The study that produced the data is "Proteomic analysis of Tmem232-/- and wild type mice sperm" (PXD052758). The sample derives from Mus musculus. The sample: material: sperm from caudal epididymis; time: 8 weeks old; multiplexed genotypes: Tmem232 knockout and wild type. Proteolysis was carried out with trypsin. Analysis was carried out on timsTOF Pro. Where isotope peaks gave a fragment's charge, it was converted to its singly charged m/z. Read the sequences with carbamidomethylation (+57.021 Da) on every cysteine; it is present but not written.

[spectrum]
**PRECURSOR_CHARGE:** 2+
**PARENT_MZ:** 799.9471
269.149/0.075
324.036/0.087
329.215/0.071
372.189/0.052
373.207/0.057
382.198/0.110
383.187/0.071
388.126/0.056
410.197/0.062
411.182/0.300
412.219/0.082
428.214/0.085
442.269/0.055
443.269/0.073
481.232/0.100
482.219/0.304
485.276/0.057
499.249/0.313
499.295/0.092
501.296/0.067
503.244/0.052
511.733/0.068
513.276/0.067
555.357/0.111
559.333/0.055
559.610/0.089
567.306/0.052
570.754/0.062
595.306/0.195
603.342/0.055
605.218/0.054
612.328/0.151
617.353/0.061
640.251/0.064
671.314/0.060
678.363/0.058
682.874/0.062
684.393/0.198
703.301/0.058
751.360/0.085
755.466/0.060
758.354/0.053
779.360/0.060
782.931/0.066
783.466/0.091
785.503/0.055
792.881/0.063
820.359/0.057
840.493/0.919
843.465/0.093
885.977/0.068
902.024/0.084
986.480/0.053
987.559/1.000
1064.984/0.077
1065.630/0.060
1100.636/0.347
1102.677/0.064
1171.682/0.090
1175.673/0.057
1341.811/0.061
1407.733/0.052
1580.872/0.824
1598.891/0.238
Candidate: QEGLALFGVELAPVR (prob. 99%)
PTMs: none | Explained intensity: 56% | Bond coverage: 9 of 14 | Protein's organism: Mus musculus | Residues the ladder does not order: Q1-E2, G3-L4, A12-R15
Fragment ions:
442.269: y4
555.357: y5
684.393: y6
783.466: y7
840.493: y8
987.559: y9
1100.636: y10
1171.682: y11
1341.811: y13
428.214: b4
499.249: b5
612.328: b6
485.276: y9-H2O^2+
410.197: b4-H2O
411.182: b4-NH3
481.232: b5-H2O
482.219: b5-NH3
595.306: b6-NH3
1407.733: b14-NH3
1598.891: prec